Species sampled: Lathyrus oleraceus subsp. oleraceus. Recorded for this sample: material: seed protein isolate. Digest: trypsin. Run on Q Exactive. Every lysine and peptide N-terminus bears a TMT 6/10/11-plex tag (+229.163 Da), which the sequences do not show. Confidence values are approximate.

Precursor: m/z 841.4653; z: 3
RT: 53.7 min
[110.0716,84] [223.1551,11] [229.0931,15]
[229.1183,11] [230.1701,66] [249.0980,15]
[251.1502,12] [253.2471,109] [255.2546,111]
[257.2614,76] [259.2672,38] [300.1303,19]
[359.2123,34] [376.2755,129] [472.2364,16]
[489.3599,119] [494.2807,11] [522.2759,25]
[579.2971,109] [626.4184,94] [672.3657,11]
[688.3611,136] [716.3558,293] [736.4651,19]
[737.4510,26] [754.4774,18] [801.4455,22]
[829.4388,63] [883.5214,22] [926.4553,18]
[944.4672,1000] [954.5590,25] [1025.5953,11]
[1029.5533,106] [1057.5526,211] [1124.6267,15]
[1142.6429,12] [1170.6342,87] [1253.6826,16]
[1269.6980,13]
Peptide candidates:
- EYGHIDILVNNAAEQHLK (prob. 99%)
Modified residues: only the fixed ones
Elemental formula: C107[13C]8H182N28[15N]2O33
Calculated mass: 2521.3695 Da
Explained intensity: 88%
From protein: NADPH-dependent aldehyde reductase 1 (KIW84_040221, A0A9D4X4R2)
Organism: Pisum sativum
Observed mass: 2521.374 Da
Order taken from the database: none
Matched peaks:
110.0716: imm(H)
223.1551: internal HI-CO
229.0931: internal NN
229.1183: internal ID
230.1701: intact tag
251.1502: internal HI
300.1303: internal NNA
359.2123: b(1)
376.2755: y(1)
489.3599: y(2)
494.2807: a(2)
522.2759: b(2)
579.2971: b(3)
626.4184: y(3)
688.3611: a(4)
716.3558: b(4)
736.4651: y(4)-H2O
737.4510: y(4)-NH3
754.4774: y(4)
801.4455: a(5)
829.4388: b(5)
883.5214: y(5)
926.4553: b(6)-H2O
944.4672: b(6)
954.5590: y(6)
1025.5953: y(7)
1029.5533: a(7)
1057.5526: b(7)
1142.6429: a(8)
1170.6342: b(8)
1253.6826: y(9)
1269.6980: b(9)